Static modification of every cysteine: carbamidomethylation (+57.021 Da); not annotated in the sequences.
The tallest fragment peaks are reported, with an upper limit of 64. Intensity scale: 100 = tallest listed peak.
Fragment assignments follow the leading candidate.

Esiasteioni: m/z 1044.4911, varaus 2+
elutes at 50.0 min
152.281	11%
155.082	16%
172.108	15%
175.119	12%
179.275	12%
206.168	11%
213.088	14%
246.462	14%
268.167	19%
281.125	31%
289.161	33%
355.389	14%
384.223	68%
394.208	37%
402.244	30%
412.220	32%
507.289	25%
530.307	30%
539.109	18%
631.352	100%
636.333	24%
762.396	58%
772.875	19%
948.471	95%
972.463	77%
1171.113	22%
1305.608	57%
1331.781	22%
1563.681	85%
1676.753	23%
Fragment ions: y1 at 175.119; y2 at 289.161; y3 at 402.244; y4 at 530.307; y5 at 631.352; y6 at 762.396; y7 at 948.471; y10 at 1305.608; y12 at 1563.681; y13 at 1676.753; y16++ at 972.463; b5 at 412.220; b4-H2O at 281.125; b5-H2O at 394.208; b6-H2O at 507.289; b7-H2O at 636.333; a5 at 384.223; internal-GP at 155.082; internal-PGL at 268.167
Peptide call: SGPGLLEEDNQWMTQINR 0.99
Modifications: none; Matched intensity: 83%; Cleavages seen: 11 of 17; Species: Homo sapiens; Order not shown by the fragments: S1-G2, P3-L5, D9-Q11

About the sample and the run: Sampled organism(s): Homo sapiens. Frag. method: HCD.